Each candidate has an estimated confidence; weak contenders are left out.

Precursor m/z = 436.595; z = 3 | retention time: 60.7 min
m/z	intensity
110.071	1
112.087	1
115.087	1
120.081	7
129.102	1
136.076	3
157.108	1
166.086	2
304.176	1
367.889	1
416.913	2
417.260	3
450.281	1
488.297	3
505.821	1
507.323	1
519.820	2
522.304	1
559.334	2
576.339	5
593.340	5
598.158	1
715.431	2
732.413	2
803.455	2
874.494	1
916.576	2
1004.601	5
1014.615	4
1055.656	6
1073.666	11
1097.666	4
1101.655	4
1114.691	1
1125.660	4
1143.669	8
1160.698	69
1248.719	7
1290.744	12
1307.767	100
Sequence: no confident match
Observed mass: 1306.763 Da

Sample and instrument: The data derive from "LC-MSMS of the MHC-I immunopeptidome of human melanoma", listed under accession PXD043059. Organism: Homo sapiens. Conditions of this sample: extract: MHC class I immunoprecipitated peptides. Peptides analyzed as is, no protease digest. Acquisition instrument: orbitrap.